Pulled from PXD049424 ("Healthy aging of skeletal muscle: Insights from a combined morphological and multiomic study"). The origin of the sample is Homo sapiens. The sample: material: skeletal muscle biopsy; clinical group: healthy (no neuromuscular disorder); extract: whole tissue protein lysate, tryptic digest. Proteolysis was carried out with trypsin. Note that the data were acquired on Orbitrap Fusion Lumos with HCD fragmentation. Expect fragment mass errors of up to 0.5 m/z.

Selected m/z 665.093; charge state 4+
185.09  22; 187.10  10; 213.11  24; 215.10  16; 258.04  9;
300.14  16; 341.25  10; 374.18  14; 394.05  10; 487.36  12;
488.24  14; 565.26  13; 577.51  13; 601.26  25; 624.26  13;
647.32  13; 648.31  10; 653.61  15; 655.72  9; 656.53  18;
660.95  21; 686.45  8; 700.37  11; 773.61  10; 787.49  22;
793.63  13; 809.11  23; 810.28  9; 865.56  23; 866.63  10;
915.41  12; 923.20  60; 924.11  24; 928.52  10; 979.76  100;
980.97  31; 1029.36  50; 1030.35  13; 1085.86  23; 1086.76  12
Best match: PDSSTLVIDIAERDDSGVYHINLK (99%)
Elemental formula: C115H185N31O41
Theoretical neutral mass: 2656.3344 Da
Matched intensity: 69%
Cleavages seen: 13 of 23
Organism: Homo sapiens
Precursor neutral mass: 2656.343 Da
Cleavage: one end was not made by the enzyme
Residues whose order the peaks leave open: P1-D2, S4-T5, E12-V18, N22-K24
Assigned peaks: y3+ +NLK (374.18), y4+ +I (487.36), y5+ +H (624.26), y6+ +Y (787.49), y13++ (773.61), y14++ +A (809.11), y15++ +I (865.56), y15+++ (577.51), y16++ +D (923.20), y17++ +I (979.76), y17+++ (653.61), y18++ +V (1029.36), y18+++ (686.45), b2+ +PD (213.11), b3+ +S (300.14), b5+ +ST (488.24), b6+ +L (601.26), b7+ +V (700.37), b9+ +ID (928.52), a2+ (185.09), y19++ or b20++ (1085.86), precursor-H2O++++ (660.95)